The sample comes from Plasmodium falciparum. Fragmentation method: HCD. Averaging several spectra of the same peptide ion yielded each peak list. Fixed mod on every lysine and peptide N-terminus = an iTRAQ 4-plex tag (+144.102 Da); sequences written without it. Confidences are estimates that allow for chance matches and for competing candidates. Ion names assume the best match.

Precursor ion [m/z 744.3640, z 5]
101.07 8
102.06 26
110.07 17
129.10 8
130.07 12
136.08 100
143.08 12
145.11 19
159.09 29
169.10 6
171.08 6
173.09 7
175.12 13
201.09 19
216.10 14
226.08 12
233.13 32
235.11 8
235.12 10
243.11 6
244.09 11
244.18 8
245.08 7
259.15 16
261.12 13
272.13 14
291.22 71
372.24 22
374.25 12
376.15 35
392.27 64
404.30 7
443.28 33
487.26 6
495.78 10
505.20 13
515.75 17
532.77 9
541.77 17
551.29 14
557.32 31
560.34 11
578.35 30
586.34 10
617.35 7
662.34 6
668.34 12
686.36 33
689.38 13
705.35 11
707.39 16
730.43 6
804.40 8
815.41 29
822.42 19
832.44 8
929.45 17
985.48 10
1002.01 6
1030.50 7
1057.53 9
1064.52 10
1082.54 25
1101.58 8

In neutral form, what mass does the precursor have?
Multiplying (m/z − 1.00728) by 5 gives a neutral mass of 3716.784 Da.

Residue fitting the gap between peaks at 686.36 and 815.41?
Between the peaks lies a gap of 129.05, matching glutamate (E), for which the residue mass is 129.04.

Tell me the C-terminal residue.
Lysine, symbol K.

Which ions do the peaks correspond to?
imm(Q) (101.07) | imm(E) (102.06) | imm(H) (110.07) | imm(Y) (136.08) | internal-AA (143.08) | cleaved tag (145.11) | imm(W) (159.09) | internal-AP (169.10) | internal-TA (173.09) | internal-AE (201.09) | internal-NT (216.10) | internal-NE-H2O (226.08) | internal-PY-CO (233.13) | internal-YA (235.11) | internal-PH (235.12) | internal-NQ (243.11) | internal-NE (244.09) | internal-DE (245.08) | b1 (259.15) | internal-PY (261.12) | internal-AAE (272.13) | y1 (291.22) | b2 (372.24) | y2-H2O (374.25) | internal-PYD (376.15) | y2 (392.27) | b3 (443.28) | internal-PYDE (505.20) | y7-H2O^2 (532.77) | y7^2 (541.77) | b4 (557.32) | y3-H2O (560.34) | y3 (578.35) | internal-PTAPHL (617.35) | b5 (686.36) | y4-H2O (689.38) | y4 (707.39) | y5-H2O (804.40) | b6 (815.41) | y5 (822.42) | b7 (929.45) | y6 (985.48) | b17^2 (1002.01) | b8 (1030.50) | b18-NH3^2 (1057.53) | y7-H2O (1064.52) | y7 (1082.54)

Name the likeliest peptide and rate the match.
1. NLANEENTPTAPHLIENQYAAEAPYDEWTK (firm)